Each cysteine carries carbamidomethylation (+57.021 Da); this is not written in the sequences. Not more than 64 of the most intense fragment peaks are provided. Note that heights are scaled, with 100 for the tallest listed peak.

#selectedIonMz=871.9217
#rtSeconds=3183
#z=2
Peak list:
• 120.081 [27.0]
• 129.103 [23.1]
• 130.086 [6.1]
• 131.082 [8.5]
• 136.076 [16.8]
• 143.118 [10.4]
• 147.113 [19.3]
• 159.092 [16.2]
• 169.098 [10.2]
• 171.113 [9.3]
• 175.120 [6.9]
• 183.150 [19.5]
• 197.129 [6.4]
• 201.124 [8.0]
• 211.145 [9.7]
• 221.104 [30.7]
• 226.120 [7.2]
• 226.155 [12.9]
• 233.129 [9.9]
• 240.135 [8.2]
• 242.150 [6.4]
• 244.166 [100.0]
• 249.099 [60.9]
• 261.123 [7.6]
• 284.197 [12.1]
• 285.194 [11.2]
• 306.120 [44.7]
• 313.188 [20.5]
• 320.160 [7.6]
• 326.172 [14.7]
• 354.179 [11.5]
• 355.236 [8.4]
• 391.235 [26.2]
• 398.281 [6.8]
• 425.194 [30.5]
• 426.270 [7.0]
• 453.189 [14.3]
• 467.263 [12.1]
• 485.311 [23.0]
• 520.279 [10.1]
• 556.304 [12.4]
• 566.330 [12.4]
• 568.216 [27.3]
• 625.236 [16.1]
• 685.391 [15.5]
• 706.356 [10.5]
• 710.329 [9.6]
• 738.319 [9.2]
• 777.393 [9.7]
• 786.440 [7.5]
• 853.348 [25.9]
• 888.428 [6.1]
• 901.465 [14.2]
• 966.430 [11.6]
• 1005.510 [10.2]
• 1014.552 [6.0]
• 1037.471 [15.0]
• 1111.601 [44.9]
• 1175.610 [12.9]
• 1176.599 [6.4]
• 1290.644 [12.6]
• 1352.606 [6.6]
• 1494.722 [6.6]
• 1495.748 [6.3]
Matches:
- (-17.03)-QHGFDGIDIAWEFPK (high, 99%)
Formula: C83H111N19O23
Monoisotopic mass: 1741.8100 Da
Error: +10.8 ppm
Share of listed intensity explained: 61%
Bond coverage: 13 of 14
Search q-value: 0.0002
Fragment matches: 244.166 -> y_2 | 249.099 -> b_2 | 306.120 -> b_3 | 221.104 -> a_2 | 425.194 -> a_4 | 568.216 -> b_5 | 120.081 -> immonium F | 391.235 -> y_3 | 853.348 -> b_8 | 129.103 -> y_1-H2O | 147.113 -> y_1 | 159.092 -> immonium W | 625.236 -> b_6 | 1037.471 -> b_10 | 453.189 -> b_4 | 1175.610 -> y_10 | 226.155 -> y_2-H2O | 1290.644 -> y_11 | 966.430 -> b_9 | 706.356 -> y_5 | 143.118 -> int(GI-CO) | 1005.510 -> y_8 | 520.279 -> y_4 | 777.393 -> y_6 | 710.329 -> a_7 | 171.113 -> int(GI) | 738.319 -> b_7 | 1494.722 -> y_13 | 1352.606 -> b_12 | 130.086 -> y_1-NH3

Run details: Proteolysis was carried out with trypsin. The instrument used was Q Exactive HF.